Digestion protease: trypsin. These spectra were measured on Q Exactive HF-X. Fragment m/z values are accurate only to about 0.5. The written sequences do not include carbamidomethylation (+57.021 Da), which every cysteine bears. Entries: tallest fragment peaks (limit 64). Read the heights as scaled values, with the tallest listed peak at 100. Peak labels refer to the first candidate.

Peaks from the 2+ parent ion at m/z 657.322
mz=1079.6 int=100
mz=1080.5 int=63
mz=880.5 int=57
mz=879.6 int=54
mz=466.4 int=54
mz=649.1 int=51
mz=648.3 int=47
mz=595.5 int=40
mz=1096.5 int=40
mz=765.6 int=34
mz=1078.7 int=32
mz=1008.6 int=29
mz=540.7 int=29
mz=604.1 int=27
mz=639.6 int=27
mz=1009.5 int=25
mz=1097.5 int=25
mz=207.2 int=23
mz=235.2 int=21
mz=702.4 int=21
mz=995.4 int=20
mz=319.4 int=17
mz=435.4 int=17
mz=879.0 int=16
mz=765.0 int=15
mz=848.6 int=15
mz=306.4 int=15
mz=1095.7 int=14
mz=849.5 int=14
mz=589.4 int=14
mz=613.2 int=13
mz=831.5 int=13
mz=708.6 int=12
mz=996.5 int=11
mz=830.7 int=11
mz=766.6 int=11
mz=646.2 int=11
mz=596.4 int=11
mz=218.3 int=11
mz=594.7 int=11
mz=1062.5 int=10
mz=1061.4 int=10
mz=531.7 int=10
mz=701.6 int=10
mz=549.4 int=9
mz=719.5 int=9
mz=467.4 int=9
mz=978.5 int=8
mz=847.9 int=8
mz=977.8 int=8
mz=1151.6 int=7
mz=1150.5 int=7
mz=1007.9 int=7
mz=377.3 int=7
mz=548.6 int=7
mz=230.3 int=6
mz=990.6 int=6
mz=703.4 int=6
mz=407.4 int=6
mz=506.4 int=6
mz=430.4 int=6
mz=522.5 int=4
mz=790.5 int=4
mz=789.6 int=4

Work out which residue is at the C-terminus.
A (alanine).

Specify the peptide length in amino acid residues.
12 residues.

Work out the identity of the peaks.
207.2 a2, 218.3 y2, 235.2 b2, 306.4 b3, 319.4 y3, 407.4 a4, 435.4 b4, 466.4 y4, 467.4 y4 isotope, 540.7 y10 2+, 549.4 b5, 589.4 b6-NH3, 595.5 y5, 596.4 y5 isotope, 648.3 precursor-H2O 2+, 702.4 b7-NH3, 703.4 b7-NH3 isotope, 708.6 y6, 719.5 b7, 765.6 y7, 766.6 y7 isotope, 831.5 b8-NH3, 848.6 b8, 879.6 y8, 978.5 b9-NH3, 990.6 y9-H2O, 995.4 b9, 996.5 b9 isotope, 1008.6 y9, 1078.7 b10-H2O, 1079.6 y10, 1080.5 y10 isotope, 1096.5 b10, 1097.5 b10 isotope, 1150.5 y11

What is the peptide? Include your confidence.
YAAENGLEFTKA [99%]